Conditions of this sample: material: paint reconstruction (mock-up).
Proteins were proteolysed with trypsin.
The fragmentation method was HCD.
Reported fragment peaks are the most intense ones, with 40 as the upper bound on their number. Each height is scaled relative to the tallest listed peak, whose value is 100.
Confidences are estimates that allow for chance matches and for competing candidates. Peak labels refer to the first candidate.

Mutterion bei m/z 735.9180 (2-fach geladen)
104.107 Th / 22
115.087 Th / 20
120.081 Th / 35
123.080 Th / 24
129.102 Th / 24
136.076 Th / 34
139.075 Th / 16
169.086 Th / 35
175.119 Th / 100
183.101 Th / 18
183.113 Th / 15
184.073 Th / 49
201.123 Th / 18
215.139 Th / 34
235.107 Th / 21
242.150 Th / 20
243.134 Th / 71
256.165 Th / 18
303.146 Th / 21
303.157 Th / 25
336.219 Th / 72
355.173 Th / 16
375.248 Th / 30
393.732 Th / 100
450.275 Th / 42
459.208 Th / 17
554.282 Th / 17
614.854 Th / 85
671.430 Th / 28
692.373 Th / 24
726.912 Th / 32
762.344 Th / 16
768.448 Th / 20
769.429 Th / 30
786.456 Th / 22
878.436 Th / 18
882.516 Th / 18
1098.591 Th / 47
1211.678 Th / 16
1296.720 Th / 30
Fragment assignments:
- y1, 175.119
- y6++, 393.732
- y10++, 614.854
- b2, 243.134
- y9-NH3, 1098.591
- y7++, 450.275
- a2, 215.139
- prec-H2O++, 726.912
- y6-NH3, 769.429
- b11, 1296.720
- y5, 671.430
- y6, 786.456
- int(IQ), 242.150
- y7-NH3, 882.516
- int(IS), 201.123
- b5-H2O, 554.282
- int(EISE), 459.208
- y10-NH3, 1211.678
- int(IS-H2O), 183.113
Best hit: IEISELN[+0.9840]RVIQR, probability 85%
Mods: deamidation on N7; Monoisotopic mass: 1469.8202 Da; Precursor mass error: +0.9 ppm; Explained intensity: 57%; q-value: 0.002; Measured neutral mass: 1469.821 Da